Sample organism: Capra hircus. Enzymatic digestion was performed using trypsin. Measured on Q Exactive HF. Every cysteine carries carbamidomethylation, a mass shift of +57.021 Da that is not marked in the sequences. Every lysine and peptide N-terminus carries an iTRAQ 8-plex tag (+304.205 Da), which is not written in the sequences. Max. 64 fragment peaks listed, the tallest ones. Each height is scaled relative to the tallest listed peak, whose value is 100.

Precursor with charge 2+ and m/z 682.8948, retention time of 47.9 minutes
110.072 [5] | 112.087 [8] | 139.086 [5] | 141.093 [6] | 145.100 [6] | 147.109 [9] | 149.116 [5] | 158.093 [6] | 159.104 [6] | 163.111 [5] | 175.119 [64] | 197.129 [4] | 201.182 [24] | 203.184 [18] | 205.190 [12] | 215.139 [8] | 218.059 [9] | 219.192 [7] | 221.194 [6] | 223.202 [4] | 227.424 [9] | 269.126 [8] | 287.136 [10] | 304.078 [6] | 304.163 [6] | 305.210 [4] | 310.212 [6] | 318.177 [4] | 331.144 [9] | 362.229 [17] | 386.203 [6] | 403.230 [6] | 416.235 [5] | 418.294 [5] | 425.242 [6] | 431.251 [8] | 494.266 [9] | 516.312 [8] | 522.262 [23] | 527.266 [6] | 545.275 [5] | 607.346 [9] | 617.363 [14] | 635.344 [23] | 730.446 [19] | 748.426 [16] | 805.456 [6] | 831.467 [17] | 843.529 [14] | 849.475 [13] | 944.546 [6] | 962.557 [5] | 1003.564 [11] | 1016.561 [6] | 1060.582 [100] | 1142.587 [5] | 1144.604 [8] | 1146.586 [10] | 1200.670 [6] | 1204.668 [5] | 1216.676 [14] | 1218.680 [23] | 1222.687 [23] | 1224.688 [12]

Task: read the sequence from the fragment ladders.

Charge 2+ and m/z 682.8948 put the neutral mass of the precursor at 1363.775 Da.

y series, read from the C-terminus, starting from water plus a proton (19.018):
y1 175.119: +156.101 = R
y2 304.163: +129.044 = E
y3 403.230: +99.067 = V
y4 516.312: +113.082 = L/I
y5 617.363: +101.051 = T
y6 730.446: +113.083 = L/I
y7 843.529: +113.083 = L/I
y8 1003.564: +160.035 = C(+57.02)
Last y -> MH+ (whole peptide): 361.22 = G with the terminal +304.21

b ladder, starting at 1.007 for a proton, read from the N-terminus:
b1 362.229: +361.222 = G with the terminal +304.21
b2 522.262: +160.033 = C(+57.02)
b3 635.344: +113.082 = L/I
b4 748.426: +113.082 = L/I
b5 849.475: +101.049 = T
b6 962.557: +113.082 = L/I
What is left from the last b ion to MH+ less water: 384.21 = a gap that this step does not resolve

Matched peptide: GCILTLVER. Calculated mass: 1363.780 Da. These steps cannot tell L from I.

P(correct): 99%
Interpreted peaks: 112.087 -> imm R-NH3 | 158.093 -> y1-NH3 | 175.119 -> y1 | 197.129 -> internal LT-H2O | 215.139 -> internal LT | 287.136 -> y2-NH3 | 304.163 -> y2 | 305.210 -> tag ion | 362.229 -> b1 | 386.203 -> y3-NH3 | 403.230 -> y3 | 494.266 -> a2 | 516.312 -> y4 | 522.262 -> b2 | 607.346 -> a3 | 617.363 -> y5 | 635.344 -> b3 | 730.446 -> y6 | 748.426 -> b4 | 831.467 -> b5-H2O | 843.529 -> y7 | 849.475 -> b5 | 944.546 -> b6-H2O | 962.557 -> b6 | 1003.564 -> y8